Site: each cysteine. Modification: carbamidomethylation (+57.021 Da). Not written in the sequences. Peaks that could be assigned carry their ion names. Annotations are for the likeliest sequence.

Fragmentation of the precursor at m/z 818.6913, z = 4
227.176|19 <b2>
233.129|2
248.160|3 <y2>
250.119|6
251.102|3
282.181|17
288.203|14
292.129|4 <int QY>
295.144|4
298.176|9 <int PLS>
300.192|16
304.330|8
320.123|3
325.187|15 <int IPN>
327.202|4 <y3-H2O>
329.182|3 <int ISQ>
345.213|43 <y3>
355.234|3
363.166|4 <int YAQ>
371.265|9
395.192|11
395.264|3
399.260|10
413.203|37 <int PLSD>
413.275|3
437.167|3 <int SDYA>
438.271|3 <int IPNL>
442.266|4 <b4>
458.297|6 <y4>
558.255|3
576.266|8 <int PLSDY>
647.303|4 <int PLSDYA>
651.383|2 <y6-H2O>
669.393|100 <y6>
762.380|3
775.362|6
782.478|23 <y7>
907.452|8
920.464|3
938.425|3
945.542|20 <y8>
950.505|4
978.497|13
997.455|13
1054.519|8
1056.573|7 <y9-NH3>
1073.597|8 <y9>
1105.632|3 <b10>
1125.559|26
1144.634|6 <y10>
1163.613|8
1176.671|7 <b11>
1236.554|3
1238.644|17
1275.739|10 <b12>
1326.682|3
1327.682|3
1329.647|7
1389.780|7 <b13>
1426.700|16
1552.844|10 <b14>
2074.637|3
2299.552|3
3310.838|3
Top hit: IISQLTIQHAAVNYPLSDYAQYIPNLPTK, 98%
Elemental formula: C151H235N37O44 | Calculated mass: 3270.7289 Da | Precursor error: +2.2 ppm | Intensity explained: 59% | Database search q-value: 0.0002 | Observed mass: 3270.736 Da | Order not fixed by the main ion series: S3-Q4, L5-A10, P15-Y19, P24-N25, T28-K29

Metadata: Proteolysis was carried out with trypsin. The data come from Q Exactive.